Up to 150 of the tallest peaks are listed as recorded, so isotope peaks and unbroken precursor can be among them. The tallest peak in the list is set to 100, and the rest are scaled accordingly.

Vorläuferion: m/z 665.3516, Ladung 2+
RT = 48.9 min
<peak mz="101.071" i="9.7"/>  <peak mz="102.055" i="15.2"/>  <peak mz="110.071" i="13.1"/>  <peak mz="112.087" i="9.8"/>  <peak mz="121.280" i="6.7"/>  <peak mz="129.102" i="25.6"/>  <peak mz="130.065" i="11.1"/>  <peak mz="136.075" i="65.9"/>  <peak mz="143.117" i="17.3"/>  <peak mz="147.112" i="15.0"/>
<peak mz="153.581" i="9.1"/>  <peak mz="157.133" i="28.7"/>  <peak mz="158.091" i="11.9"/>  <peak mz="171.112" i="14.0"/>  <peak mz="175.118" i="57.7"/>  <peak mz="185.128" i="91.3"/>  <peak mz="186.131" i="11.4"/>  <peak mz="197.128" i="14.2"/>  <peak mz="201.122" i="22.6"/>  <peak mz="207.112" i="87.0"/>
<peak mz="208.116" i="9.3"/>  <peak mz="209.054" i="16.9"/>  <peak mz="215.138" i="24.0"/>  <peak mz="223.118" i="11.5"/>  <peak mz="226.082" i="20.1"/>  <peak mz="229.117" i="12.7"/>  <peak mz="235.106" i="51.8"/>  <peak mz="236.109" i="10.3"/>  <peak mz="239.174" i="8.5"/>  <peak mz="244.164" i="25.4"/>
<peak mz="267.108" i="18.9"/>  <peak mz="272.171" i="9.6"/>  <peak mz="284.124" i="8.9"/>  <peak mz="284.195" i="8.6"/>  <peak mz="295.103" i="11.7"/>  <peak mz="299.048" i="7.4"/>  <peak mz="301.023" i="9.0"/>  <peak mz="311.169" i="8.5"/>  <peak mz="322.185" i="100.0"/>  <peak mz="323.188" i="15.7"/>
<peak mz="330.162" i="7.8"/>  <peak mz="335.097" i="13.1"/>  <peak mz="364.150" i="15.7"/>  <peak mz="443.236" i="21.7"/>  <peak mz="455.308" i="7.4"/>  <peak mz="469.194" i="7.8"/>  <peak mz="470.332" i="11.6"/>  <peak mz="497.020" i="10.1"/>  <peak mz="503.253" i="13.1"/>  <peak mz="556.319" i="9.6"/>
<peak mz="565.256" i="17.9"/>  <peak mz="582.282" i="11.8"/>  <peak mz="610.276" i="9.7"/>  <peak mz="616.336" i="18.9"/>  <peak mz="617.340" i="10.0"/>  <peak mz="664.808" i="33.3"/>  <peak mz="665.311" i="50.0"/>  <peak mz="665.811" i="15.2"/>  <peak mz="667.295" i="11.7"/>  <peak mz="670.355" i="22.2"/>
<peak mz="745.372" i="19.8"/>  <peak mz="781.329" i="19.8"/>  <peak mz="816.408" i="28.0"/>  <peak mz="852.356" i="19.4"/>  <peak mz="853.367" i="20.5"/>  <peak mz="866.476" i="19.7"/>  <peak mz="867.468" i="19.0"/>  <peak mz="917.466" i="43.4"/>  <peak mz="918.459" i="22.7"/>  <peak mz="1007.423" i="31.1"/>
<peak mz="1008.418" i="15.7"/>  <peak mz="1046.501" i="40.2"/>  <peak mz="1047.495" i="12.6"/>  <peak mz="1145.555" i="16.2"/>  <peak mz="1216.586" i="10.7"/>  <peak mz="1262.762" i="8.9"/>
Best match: IAVETAELNVDR (99%)
Elemental formula: C56H96N16O21; Share of listed intensity explained: 29%; Bonds covered: 9 of 11; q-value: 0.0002; Organism: Nitrospira moscoviensis; Precursor neutral mass: 1328.689 Da; Order not fixed by the main ion series: N9-D11
Peak assignments:
mz,ion
185.13,b_2
175.12,y_1
917.47,y_8
1046.50,y_9
157.13,a_2
816.41,y_7
745.37,y_6
616.34,y_5
1145.56,y_10
102.06,immonium E
503.25,y_4
1047.50,y_9 isotope
158.09,y_1-17
186.13,b_2 isotope
1216.59,y_11
617.34,y_5 isotope
112.09,immonium R-17
284.20,b_3
330.16,internal VET

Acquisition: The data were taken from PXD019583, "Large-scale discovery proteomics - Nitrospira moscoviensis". Organism of origin: Nitrospira moscoviensis. Conditions of this sample: run type: fraction series; strain: M-1; genome: NZ_CP011801.1; material: cells; medium: NOB mineral salts medium with nitrite; setting: membrane bioreactor, steady state; extract: soluble protein fraction, high pH reversed-phase fractionated; fraction: high pH fraction 2. Digestion was done with trypsin. Instrument | Q Exactive.